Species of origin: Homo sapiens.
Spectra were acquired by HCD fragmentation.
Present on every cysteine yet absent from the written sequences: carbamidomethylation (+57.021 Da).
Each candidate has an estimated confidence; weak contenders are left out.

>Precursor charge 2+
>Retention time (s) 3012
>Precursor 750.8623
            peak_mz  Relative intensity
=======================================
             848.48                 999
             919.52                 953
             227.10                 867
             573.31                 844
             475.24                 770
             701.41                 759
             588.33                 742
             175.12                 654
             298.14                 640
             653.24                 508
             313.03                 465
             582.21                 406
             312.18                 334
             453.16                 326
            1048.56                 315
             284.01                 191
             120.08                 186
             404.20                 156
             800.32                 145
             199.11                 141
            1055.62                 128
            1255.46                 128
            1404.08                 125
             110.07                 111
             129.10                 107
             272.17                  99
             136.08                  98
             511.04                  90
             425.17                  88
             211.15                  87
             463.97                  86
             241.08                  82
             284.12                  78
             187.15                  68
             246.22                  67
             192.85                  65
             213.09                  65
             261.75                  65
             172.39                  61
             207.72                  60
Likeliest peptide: (pyro)-QEDPEAFLLYHR
Confidence: 0.99
Modifications: cyclisation to pyroglutamate on the N-terminus
Elemental formula: C69H97N17O21
Monoisotopic mass: 1499.7045 Da
Error: +3.7 ppm
Intensity explained: 83%
Source protein: Ribosomal RNA-processing protein 8 (RRP8, O43159)
Protein positions: 271-282
Protein's organism: Homo sapiens
Measured neutral mass: 1499.710 Da
Ions assigned: 110.07 imm(H) | 120.08 imm(F) | 136.08 imm(Y) | 175.12 y1+ | 199.11 internal-PE-CO | 213.09 a2+ | 227.10 internal-PE | 241.08 b2+ | 298.14 internal-PEA | 312.18 y2+ | 425.17 a4+ | 453.16 b4+ | 475.24 y3+ | 573.31 y9++ | 582.21 b5+ | 588.33 y4+ | 653.24 b6+ | 701.41 y5+ | 800.32 b7+ | 848.48 y6+ | 919.52 y7+ | 1048.56 y8+